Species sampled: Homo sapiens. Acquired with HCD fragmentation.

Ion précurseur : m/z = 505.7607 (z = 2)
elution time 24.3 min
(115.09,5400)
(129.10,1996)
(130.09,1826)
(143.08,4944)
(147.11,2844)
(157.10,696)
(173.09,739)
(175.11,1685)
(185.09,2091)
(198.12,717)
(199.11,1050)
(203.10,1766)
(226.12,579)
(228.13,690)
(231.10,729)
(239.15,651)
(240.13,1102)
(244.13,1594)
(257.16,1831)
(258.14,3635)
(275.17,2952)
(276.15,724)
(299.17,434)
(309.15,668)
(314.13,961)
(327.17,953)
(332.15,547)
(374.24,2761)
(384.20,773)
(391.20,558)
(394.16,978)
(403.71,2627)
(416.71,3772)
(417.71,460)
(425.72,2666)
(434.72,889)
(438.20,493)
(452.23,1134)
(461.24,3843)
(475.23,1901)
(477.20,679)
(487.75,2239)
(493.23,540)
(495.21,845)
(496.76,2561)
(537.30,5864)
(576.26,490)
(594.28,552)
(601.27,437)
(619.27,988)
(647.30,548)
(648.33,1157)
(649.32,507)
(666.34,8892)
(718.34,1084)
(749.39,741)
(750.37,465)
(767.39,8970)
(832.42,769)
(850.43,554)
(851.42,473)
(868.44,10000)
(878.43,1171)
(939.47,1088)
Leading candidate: AATTEYVQK
Confidence in the match: high, 99%
PTMs: none
Error: -1.2 ppm
From protein: Fructose-1,6-bisphosphatase isozyme 2 (FBP2, O00757)
Residues: 222-230
Peak labels: 868.44 -> y7, 767.39 -> y6, 666.34 -> y5, 537.30 -> y4, 115.09 -> a2, 143.08 -> b2, 461.24 -> y8-18^2+, 258.14 -> y2-17, 275.17 -> y2, 147.11 -> y1, 374.24 -> y3, 425.72 -> y7-18^2+, 496.76 -> precursor-18^2+, 185.09 -> int(TT-18), 129.10 -> y1-18, 257.16 -> y2-18, 130.09 -> y1-17, 203.10 -> int(TT), 175.11 -> int(TT-28), 244.13 -> b3, 648.33 -> y5-18, 939.47 -> y8, 718.34 -> b7-18, 619.27 -> b6-18, 394.16 -> int(TEY), 314.13 -> int(TTE-18), 327.17 -> b4-18, 434.72 -> y7^2+, 495.21 -> int(TTEY), 384.20 -> y6^2+, 173.09 -> int(AT), 231.10 -> int(TE), 228.13 -> int(VQ), 226.12 -> b3-18, 391.20 -> int(YVQ), 850.43 -> y7-18, 332.15 -> int(TTE), 493.23 -> int(TEYV), 649.32 -> y5-17, 851.42 -> y7-17, 750.37 -> y6-17